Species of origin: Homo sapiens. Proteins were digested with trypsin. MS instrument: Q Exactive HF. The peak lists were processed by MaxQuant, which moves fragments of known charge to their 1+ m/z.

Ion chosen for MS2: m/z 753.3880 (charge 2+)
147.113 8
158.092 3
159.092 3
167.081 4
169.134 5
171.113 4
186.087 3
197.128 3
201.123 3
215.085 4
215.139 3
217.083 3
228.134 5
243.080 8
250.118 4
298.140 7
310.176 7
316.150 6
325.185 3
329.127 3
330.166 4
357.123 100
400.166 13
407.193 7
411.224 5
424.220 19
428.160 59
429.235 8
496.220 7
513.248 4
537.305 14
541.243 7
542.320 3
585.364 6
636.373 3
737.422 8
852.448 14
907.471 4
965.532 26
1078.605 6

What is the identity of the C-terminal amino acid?
Lysine, symbol K.

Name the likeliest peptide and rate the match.
(-17.03)-QMNAIIDTVINYK
Estimated probability: 0.99
Runners-up: none found

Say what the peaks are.
147.113 [y1] | 158.092 [int. NA-CO] | 186.087 [int. NA] | 201.123 [int. TV] | 215.085 [a2] | 217.083 [int. DT] | 228.134 [int. IN] | 243.080 [b2] | 298.140 [int. DTV-H2O] | 310.176 [y2] | 316.150 [int. DTV] | 329.127 [a3] | 330.166 [int. IDT] | 357.123 [b3] | 400.166 [a4] | 407.193 [y3-NH3] | 424.220 [y3] | 428.160 [b4] | 429.235 [int. IDTV] | 513.248 [a5] | 537.305 [y4] | 541.243 [b5] | 636.373 [y5] | 737.422 [y6] | 852.448 [y7] | 965.532 [y8] | 1078.605 [y9]